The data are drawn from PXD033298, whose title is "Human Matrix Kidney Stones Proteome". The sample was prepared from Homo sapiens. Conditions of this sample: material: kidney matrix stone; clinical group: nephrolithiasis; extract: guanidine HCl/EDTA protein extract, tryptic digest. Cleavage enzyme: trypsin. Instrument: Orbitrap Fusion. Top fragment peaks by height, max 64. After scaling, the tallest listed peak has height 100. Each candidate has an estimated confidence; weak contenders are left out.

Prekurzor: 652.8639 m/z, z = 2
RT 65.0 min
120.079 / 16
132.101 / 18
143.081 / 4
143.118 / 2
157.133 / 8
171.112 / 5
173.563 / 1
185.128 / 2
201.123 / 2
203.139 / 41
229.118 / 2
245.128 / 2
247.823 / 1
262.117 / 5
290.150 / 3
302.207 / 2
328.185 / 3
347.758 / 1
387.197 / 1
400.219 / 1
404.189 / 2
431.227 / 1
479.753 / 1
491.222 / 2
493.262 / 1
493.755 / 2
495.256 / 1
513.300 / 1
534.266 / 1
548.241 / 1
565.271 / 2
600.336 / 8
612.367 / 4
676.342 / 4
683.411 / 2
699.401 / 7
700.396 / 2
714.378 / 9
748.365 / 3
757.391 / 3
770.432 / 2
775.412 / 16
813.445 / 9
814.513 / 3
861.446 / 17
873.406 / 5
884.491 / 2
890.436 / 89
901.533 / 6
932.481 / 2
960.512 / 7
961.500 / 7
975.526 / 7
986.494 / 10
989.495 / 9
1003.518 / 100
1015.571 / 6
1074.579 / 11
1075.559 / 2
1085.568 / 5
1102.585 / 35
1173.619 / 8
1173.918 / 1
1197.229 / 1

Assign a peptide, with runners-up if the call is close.
AAFNSGKVDIVAI, 99%

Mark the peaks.
y1 = 132.101; y2 = 203.139; y3 = 302.207; y8 = 814.513; y9 = 901.533; y10 = 1015.571; b2 = 143.081; b3 = 290.150; b4 = 404.189; b5 = 491.222; b6 = 548.241; b7 = 676.342; b8 = 775.412; b9 = 890.436; b10 = 1003.518; b11 = 1102.585; b12 = 1173.619; y2-H2O = 185.128; y9-NH3 = 884.491; b8-H2O = 757.391; b9-NH3 = 873.406; b10-NH3 = 986.494; b10-H2O²⁺ = 493.262; b10-NH3²⁺ = 493.755; b11-NH3 = 1085.568; a10 = 975.526; int(VA-CO) = 143.118; int(VA) = 171.112; int(DI-CO) = 201.123; int(DI) = 229.118; int(FN) = 262.117; int(VDI) = 328.185; int(NSGK) = 387.197; int(GKVD) = 400.219; immonium F = 120.079

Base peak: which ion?
The signal at m/z 1003.518 corresponds to b10, namely the first 10 residues (AAFNSGKVDI), charge 1+.

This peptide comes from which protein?
Glyceraldehyde-3-phosphate dehydrogenase (GAPDH, P04406), residues 21 to 33.